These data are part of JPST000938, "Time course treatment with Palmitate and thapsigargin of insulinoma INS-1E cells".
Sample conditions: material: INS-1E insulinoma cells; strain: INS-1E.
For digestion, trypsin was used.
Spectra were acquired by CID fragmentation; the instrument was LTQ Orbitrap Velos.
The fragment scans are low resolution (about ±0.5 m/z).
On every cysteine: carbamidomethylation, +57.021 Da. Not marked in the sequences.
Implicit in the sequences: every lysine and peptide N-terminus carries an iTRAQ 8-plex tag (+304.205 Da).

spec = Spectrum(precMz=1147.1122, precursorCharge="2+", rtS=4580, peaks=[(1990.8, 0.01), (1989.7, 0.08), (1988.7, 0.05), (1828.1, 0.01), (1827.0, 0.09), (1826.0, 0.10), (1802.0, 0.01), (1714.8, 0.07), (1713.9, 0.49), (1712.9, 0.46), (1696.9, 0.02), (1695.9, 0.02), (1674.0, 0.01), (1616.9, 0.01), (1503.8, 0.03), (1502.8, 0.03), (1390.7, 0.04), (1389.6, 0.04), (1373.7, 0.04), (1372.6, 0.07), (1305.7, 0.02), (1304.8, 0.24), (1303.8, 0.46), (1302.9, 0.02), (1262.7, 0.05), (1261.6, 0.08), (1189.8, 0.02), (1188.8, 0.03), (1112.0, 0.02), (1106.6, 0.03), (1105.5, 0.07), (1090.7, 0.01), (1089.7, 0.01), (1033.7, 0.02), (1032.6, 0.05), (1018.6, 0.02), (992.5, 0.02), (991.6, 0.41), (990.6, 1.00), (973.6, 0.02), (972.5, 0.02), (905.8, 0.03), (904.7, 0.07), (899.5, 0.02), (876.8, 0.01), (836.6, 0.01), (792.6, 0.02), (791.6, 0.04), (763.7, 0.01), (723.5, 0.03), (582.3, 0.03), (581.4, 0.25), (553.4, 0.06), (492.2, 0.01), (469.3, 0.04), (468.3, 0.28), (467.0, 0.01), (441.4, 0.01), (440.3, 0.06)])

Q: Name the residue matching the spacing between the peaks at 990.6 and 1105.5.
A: The two peaks differ by 114.9; this matches aspartate (D), residue mass 115.0.

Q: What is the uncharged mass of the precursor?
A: Neutral mass = 2 × (m/z − 1.00728) = 2292.210 Da.

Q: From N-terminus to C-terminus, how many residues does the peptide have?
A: It contains 17 residues.

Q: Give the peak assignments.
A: 492.2 [y4], 990.6 [y8], 1105.5 [y9 +D], 1261.6 [y11 +GV], 1389.6 [y12 +Q], 1502.8 [y13 +I], 1712.9 [y15 +PL], 1826.0 [y16 +I], 468.3 [b1 +Y], 581.4 [b2 +I], 791.6 [b4 +PL], 1032.6 [b6 +IQ], 1089.7 [b7 +G], 1188.8 [b8 +V], 1303.8 [b9 +D], 1674.0 [b12 +PCL], 1802.0 [b13 +Q], 972.5 [y8-H2O], 973.6 [y8-NH3], 1372.6 [y12-NH3], 440.3 [a1], 469.3 [b1 13C], 582.3 [b2 13C], 792.6 [b4 13C], 991.6 [y8 13C], 1033.7 [b6 13C], 1106.6 [y9 13C], 1189.8 [b8 13C], 1262.7 [y11 13C], 1304.8 [b9 13C], 1373.7 [y12-NH3 13C], 1390.7 [y12 13C], 1503.8 [y13 13C], 1713.9 [y15 13C], 1827.0 [y16 13C]

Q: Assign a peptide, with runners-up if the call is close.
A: YIPLIQGVDPCLQTESR 0.99

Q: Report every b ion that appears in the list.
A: b1, b2, b4, b6, b7, b8, b9, b12 and b13.

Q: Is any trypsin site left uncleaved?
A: No, none.